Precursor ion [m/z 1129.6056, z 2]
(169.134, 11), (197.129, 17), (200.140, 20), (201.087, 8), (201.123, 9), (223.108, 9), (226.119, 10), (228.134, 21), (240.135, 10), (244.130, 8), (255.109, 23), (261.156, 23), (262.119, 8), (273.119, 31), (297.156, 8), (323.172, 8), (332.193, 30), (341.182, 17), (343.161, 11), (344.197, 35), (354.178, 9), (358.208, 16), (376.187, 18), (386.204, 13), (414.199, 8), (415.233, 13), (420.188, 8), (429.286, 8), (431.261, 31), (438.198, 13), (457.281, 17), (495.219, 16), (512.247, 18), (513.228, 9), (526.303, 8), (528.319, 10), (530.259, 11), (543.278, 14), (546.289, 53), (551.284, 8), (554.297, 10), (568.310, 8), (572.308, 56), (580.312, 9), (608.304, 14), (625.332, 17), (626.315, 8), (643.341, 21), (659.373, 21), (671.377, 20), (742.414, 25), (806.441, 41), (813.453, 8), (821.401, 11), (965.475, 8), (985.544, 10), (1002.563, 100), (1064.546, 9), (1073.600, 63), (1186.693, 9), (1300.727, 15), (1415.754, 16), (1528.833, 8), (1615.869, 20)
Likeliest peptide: GTNIGSISLDNIAPVFIDVANK - confident
Modified residues: none
Monoisotopic mass: 2257.1954 Da
Precursor mass error: +0.5 ppm
Ion assignments: 1002.563 [y9], 1073.600 [y10], 572.308 [int. PVFID], 546.289 [y5], 806.441 [y7], 344.197 [int. PVF], 273.119 [b3], 431.261 [y4], 332.193 [y3], 261.156 [y2], 255.109 [b3-H2O], 659.373 [y6], 643.341 [b7], 228.134 [int. NI], 200.140 [int. NI-CO], 1615.869 [y15], 671.377 [int. PVFIDV], 512.247 [b6-H2O], 376.187 [int. FID], 457.281 [int. PVFI], 625.332 [b7-H2O], 197.129 [int. PV], 1415.754 [y13], 358.208 [a4], 1300.727 [y12], 415.233 [int. APVF], 386.204 [b4], 169.134 [int. PV-CO], 343.161 [int. LDN], 530.259 [b6], 985.544 [y9-NH3], 201.123 [int. SI], 1186.693 [y11], 513.228 [b6-NH3], 626.315 [b7-NH3], 1528.833 [y14], 414.199 [int. DNIA], 244.130 [y2-NH3]

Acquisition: The biological source of the sample is Staphylococcus aureus. The sample: strain: SA191REV (sequence type 239); material: cells; medium: LB. Protein digestion was performed with trypsin. Instrument | Q Exactive HF.